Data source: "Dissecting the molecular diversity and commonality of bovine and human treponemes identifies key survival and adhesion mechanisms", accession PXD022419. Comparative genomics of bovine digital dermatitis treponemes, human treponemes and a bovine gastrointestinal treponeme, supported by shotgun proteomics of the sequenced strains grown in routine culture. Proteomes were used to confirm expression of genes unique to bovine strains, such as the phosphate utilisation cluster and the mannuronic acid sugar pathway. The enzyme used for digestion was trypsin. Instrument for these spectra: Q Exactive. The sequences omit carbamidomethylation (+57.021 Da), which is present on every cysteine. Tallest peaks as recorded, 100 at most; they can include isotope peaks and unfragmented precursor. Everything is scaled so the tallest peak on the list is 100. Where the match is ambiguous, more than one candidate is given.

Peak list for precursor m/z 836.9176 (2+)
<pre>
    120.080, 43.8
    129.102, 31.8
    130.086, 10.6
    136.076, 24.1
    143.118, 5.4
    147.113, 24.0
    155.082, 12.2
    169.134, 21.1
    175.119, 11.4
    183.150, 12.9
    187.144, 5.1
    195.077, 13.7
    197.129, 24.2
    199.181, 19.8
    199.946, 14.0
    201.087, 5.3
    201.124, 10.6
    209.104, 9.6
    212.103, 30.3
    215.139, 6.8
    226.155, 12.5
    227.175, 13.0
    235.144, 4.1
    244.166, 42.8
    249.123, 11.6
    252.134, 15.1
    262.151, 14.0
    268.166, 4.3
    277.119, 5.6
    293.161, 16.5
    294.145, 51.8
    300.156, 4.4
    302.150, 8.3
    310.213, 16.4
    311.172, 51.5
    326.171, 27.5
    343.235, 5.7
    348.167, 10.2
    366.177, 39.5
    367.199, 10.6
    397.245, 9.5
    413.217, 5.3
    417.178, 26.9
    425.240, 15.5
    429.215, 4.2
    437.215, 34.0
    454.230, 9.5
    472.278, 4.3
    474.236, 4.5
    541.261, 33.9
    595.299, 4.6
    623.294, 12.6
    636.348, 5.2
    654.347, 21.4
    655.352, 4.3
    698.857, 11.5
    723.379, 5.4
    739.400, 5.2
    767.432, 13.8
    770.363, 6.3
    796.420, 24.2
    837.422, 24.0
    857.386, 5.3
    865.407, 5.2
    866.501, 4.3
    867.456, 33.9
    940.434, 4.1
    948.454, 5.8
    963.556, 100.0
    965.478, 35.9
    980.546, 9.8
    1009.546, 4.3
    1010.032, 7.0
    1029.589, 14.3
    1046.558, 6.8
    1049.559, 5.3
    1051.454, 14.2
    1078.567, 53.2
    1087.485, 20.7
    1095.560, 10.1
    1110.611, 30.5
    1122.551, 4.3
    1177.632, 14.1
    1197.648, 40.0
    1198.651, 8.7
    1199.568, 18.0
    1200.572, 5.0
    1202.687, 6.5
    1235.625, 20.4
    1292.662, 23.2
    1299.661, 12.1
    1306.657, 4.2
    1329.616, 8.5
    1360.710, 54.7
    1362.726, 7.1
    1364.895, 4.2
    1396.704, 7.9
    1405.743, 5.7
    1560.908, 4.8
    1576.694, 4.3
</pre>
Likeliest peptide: FEPGFDIAGGTTLGYK, probability 99%
Mods: none
Calculated monoisotopic mass: 1671.8144 Da
Matched intensity: 17%
Bond coverage: 9 of 15
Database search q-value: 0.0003
Order not fixed by the main ion series: F1-E2, G4-F5, G10-L13, G14-Y15
Assignments: 120.080 immonium F, 867.456 y9, 129.102 y1-H2O, 796.420 y8, 136.076 immonium Y, 147.113 y1, 1299.661 y13, 249.123 a2, 698.857 y14++, 367.199 y3, 130.086 y1-NH3, 1095.560 y11, 980.546 y10, 1396.704 y14, 277.119 b2, 739.400 y7
Likely interfering peptide: DLHAWFSTELEVPK [z=2] - 244.166 y2, 343.235 y3, 366.177 b3, 437.215 b4, 472.278 y4, 623.294 b5, 770.363 b6, 1049.559 y9, 1087.485 b9, 1200.572 b10, 1235.625 y10, 1329.616 b11